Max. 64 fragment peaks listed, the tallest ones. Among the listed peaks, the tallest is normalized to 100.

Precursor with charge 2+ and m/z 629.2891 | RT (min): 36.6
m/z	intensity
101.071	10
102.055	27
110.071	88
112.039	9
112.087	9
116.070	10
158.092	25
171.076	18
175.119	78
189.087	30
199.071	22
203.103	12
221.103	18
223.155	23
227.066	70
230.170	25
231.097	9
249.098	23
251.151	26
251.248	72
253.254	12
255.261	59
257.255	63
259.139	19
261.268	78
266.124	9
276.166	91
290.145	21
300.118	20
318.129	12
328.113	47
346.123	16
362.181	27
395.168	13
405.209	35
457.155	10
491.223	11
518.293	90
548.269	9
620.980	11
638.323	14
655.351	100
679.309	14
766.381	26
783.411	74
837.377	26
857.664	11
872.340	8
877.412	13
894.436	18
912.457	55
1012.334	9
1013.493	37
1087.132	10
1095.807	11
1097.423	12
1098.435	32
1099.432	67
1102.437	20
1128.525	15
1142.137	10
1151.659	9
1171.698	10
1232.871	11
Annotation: y5 (655.351), y2 (276.166), y4 (518.293), immonium H (110.071), y1 (175.119), y6 (783.411), b2-H2O (227.066), y7 (912.457), b3-H2O (328.113), y8 (1013.493), y3 (405.209), a1 (102.055), y6-NH3 (766.381), int HL (251.151), y1-NH3 (158.092), int HL-CO (223.155), y2-NH3 (259.139), y7-H2O (894.436), b3 (346.123), y9 (1128.525), y5-NH3 (638.323), int EQH (395.168), int TE-CO (203.103), a3 (318.129), b4-H2O (457.155), immonium Q (101.071), int TE (231.097), int QH (266.124), immonium R-NH3 (112.087)
First choice: [+42.0106]-SDTEQHLETR
Chance of being right: 99%
Monoisotopic mass: 1256.5633 Da
Error: +0.3 ppm
Bond coverage: 9 of 9
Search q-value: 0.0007
Organism: Mytilus galloprovincialis
Order not shown by the fragments: none

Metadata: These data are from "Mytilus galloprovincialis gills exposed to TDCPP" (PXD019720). The sample is from Mytilus galloprovincialis. Recorded for this sample: run type: fraction series; material: gills; mixed conditions: control, solvent control (acetone) and TDCPP 10 µg/L at 7 and 28 days; extract: high pH reversed-phase peptide fraction; fraction: fraction 1. The enzyme used for digestion was trypsin. Measurements were performed with LTQ Orbitrap Elite as the instrument.